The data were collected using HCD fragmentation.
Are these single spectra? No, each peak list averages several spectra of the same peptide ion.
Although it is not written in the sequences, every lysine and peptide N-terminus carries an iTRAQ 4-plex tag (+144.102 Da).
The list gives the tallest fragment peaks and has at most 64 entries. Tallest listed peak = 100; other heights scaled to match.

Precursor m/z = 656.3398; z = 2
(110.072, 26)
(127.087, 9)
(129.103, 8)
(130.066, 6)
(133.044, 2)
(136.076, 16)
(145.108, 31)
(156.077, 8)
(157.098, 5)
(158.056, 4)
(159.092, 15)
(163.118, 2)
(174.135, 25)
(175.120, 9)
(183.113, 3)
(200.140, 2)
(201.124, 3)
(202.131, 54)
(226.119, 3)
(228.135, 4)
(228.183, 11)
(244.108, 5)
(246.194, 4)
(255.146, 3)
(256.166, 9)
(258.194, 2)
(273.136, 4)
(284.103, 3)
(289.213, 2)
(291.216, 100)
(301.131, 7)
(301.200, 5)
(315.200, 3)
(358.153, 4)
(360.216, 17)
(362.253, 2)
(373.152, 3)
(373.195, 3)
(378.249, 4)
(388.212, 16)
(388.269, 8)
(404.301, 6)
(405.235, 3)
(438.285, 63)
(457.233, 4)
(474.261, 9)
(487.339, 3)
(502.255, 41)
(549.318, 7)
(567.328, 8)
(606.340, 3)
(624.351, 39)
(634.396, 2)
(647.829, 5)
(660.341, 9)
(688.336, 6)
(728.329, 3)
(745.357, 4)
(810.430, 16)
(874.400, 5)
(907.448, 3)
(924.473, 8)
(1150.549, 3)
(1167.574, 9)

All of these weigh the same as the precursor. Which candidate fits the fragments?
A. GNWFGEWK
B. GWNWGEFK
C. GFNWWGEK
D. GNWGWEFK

B fits best. Match counts for b and y ions: 5 for A, 12 for B, 2 for C and 8 for D.

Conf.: 99%
Assigned peaks: 145.108 [cleaved tag], 159.092 [imm W], 174.135 [a1], 202.131 [b1], 244.108 [internal WG], 273.136 [internal WN-28], 291.216 [y1], 301.131 [internal WN], 358.153 [internal NWG], 360.216 [a2], 373.152 [internal WGE], 388.212 [b2], 438.285 [y2], 474.261 [a3], 502.255 [b3], 549.318 [y3-18], 567.328 [y3], 606.340 [y4-18], 624.351 [y4], 647.829 [parent-17^2+], 660.341 [a4], 688.336 [b4], 728.329 [b5-17], 745.357 [b5], 810.430 [y5], 874.400 [b6], 907.448 [y6-17], 924.473 [y6]